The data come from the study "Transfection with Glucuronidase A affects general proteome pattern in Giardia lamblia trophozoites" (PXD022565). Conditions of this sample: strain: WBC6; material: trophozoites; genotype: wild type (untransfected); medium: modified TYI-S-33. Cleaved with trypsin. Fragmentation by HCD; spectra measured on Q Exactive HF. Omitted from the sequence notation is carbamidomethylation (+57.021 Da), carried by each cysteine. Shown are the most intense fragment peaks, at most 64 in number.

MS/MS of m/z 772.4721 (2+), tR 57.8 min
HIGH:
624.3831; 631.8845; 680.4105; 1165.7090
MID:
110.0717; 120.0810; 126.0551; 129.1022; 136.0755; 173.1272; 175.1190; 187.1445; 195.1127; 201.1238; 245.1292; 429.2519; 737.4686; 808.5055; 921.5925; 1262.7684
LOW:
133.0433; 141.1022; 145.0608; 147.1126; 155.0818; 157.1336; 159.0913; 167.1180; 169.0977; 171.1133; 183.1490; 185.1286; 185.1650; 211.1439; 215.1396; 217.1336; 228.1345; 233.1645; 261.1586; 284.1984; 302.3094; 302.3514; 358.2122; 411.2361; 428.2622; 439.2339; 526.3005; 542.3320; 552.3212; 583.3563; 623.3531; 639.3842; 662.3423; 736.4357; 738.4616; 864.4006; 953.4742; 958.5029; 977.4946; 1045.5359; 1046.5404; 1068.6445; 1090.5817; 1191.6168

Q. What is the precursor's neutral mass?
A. 1542.930 Da; that is (m/z − 1.00728) times 2.

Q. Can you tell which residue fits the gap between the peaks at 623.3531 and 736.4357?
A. The difference is 113.0826, which corresponds to leucine or isoleucine (L/I), residue mass 113.0841.

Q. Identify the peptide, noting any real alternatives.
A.
1. LAPPPFLALPVPGVR: confident, 99%

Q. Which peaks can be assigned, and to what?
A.
imm. F	120.0810
int AP-28	141.1022
int PG	155.0818
a2	157.1336
b2-18	167.1180
int AP	169.0977
y1	175.1190
int LP-28	183.1490
b2	185.1286
int PP	195.1127
int LP	211.1439
int PF-28	217.1336
int FL-28	233.1645
int PF	245.1292
int FL	261.1586
int PFL	358.2122
y4-17	411.2361
y4	428.2622
int PFLA	429.2519
int PPPF	439.2339
int PPFLA	526.3005
int PFLAL	542.3320
int PPPFL	552.3212
y11(2+)	583.3563
b6	623.3531
y6	624.3831
y12(2+)	631.8845
int PPFLAL	639.3842
y13(2+)	680.4105
b7	736.4357
y7	737.4686
y8	808.5055
y9	921.5925
y11	1165.7090
y12	1262.7684

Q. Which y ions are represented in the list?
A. y1, y4, y6, y7, y8, y9, y11, y12 and y13.

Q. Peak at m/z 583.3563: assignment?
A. That peak, m/z 583.3563, is y11(2+): the last 11 residues (PFLALPVPGVR), charge 2+.

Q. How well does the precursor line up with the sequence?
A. Calc. m/z 772.4716, error +0.7 ppm.